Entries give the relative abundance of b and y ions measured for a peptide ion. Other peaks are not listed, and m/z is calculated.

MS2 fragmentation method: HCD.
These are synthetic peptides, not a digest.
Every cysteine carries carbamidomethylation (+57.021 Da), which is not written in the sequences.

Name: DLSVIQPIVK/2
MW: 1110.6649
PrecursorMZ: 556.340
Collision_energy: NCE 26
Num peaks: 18
147.113 10 y1
229.118 52 b2
246.181 4 y2
316.150 32 b3
349.234 9 y6++
359.265 1 y3
398.768 3 y7++
415.219 13 b4
442.284 9 y8++
456.318 38 y4
498.826 1 y9++
528.303 6 b5
584.377 26 y5
656.361 2 b6
697.461 100 y6
796.529 34 y7
883.561 96 y8
965.567 1 b9

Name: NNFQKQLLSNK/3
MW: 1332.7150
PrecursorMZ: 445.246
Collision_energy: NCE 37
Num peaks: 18
147.113 43 y1
229.093 22 b2
231.140 2 y4++
261.156 49 y2
348.188 100 y3
376.162 14 b3
415.758 3 y7++
461.272 65 y4
479.788 1 y8++
504.220 2 b4
553.322 2 y9++
574.356 29 y5
610.343 2 y10++
632.315 5 b5
702.414 11 y6
760.374 7 b6
830.509 11 y7
958.568 1 y8

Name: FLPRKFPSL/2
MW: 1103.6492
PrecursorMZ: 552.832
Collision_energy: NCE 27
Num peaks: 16
132.102 2 y1
219.134 6 y2
261.160 27 b2
316.187 40 y3
395.242 2 b6++
422.756 72 y7++
443.769 6 b7++
463.255 7 y4
479.298 9 y8++
487.285 16 b8++
514.314 3 b4
591.350 2 y5
642.409 12 b5
789.477 48 b6
844.504 100 y7
957.588 2 y8

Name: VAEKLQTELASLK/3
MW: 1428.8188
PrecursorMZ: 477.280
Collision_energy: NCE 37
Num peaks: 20
147.113 100 y1
171.113 56 b2
260.197 50 y2
266.179 2 y5++
300.155 5 b3
347.229 87 y3
418.266 82 y4
428.250 3 b4
501.795 2 y9++
531.350 68 y5
541.334 8 b5
565.843 40 y10++
660.393 39 y6
665.882 14 y12++
669.393 2 b6
761.440 85 y7
889.499 74 y8
899.483 5 b8
1002.583 80 y9
1130.678 11 y10

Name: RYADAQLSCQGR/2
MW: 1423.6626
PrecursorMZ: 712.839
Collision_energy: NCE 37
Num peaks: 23
175.119 21 y1
232.140 7 y2
320.172 6 b2
353.169 3 b6++
360.199 4 y3
391.209 9 b3
409.711 2 b7++
506.236 98 b4
520.230 7 y4
577.273 11 b5
607.262 14 y5
705.331 31 b6
720.346 12 y6
818.416 15 b7
848.404 10 y7
905.448 15 b8
919.441 100 y8
1034.468 16 y9
1065.478 6 b9
1105.505 24 y10
1193.537 5 b10
1250.558 8 b11
1268.569 27 y11

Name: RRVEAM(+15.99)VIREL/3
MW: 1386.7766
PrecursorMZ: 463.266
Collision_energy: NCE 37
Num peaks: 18
132.102 18 y1
157.108 20 b2++
206.643 4 b3++
261.145 2 y2
265.668 2 y4++
271.164 65 b4++
306.682 18 b5++
313.210 2 b2
380.200 23 b6++
417.246 56 y3
429.734 22 b7++
486.276 22 b8++
530.330 100 y4
541.320 5 b4
612.358 11 b5
629.398 77 y5
776.433 3 y6
847.471 3 y7

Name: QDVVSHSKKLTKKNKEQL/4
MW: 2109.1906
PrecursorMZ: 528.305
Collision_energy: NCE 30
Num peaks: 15
132.102 10 y1
244.093 11 b2
527.986 23 y13+++
529.262 71 b5
551.335 27 y9++
556.997 100 y14+++
590.019 76 y15+++
612.341 11 b11++
615.382 14 y10++
623.042 40 y16+++
660.373 15 b17+++
661.385 38 y17+++
722.946 27 y12++
759.436 14 y6
834.991 16 y14++

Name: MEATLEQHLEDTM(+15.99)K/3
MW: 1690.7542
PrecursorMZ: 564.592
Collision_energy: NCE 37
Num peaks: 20
147.113 54 y1
261.090 100 b2
294.148 21 y2
332.127 18 b3
395.196 34 y3
445.208 18 y7++
509.237 5 y8++
510.223 21 y4
527.255 3 b9++
573.758 6 y9++
630.300 12 y10++
639.265 22 y5
680.824 6 y11++
716.343 14 y12++
752.349 36 y6
780.864 4 y13++
889.408 29 y7
1017.467 5 y8
1146.510 10 y9
1259.594 4 y10

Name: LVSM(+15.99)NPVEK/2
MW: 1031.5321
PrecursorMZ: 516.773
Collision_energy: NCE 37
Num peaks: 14
147.113 29 y1
213.160 41 b2
276.155 28 y2
300.192 4 b3
367.181 4 y6++
375.224 6 y3
410.697 3 y7++
472.277 94 y4
561.270 5 b5
586.320 41 y5
733.355 14 y6
757.391 26 b7
820.387 100 y7
919.455 16 y8

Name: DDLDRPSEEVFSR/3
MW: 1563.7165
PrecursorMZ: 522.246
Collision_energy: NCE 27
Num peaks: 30
175.119 3 y1
205.113 3 y3++
231.061 24 b2
254.648 3 y4++
262.151 7 y2
308.140 1 b5++
319.169 1 y5++
344.145 3 b3
356.667 1 b6++
400.183 1 b7++
409.219 32 y3
459.172 1 b4
464.704 2 b8++
475.733 3 y8++
508.288 17 y4
529.225 4 b9++
553.783 16 y9++
578.759 1 b10++
611.297 75 y10++
615.273 4 b5
637.330 10 y5
667.839 100 y11++
725.352 7 y12++
766.373 1 y6
799.358 1 b7
853.405 1 y7
928.401 4 b8
950.458 2 y8
1057.443 6 b9
1156.512 1 b10

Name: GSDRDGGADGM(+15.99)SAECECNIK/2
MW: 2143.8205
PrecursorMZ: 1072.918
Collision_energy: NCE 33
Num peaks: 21
147.113 15 y1
374.240 13 y3
416.189 5 b4
531.216 44 b5
534.270 28 y4
588.237 14 b6
645.259 5 b7
663.313 5 y5
716.296 13 b8
806.286 6 b16++
823.344 21 y6
831.323 100 b9
888.344 9 b10
943.377 22 y17++
952.386 9 y7
1023.423 17 y8
1035.380 12 b11
1110.455 10 y9
1193.449 4 b13
1314.512 20 y11
1322.491 11 b14